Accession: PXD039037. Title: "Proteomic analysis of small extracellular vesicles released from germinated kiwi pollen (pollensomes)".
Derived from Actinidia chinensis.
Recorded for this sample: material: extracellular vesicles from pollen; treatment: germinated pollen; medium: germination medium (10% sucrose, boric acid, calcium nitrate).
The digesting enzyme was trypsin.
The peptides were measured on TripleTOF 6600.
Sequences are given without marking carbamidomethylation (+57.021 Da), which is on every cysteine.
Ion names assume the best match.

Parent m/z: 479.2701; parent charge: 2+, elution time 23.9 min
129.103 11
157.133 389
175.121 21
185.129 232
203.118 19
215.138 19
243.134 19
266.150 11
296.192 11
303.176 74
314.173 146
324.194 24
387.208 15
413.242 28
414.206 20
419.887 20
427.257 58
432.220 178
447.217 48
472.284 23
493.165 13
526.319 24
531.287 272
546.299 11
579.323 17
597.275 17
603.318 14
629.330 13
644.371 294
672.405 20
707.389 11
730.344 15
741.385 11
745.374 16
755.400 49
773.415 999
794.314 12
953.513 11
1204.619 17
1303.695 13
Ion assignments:
  157.133 a_2
  175.121 y_1
  185.129 b_2
  215.138 internal IE-28
  243.134 internal IE
  266.150 y_4^2
  303.176 y_2
  314.173 b_3
  387.208 y_6^2
  414.206 y_3-18
  427.257 b_4
  432.220 y_3
  526.319 b_5
  531.287 y_4
  644.371 y_5
  755.400 y_6-18
  773.415 y_6
Top candidate: AIELVEQR (0.99)
Chemical formula: C41H72N12O14
Calculated monoisotopic mass: 956.5291 Da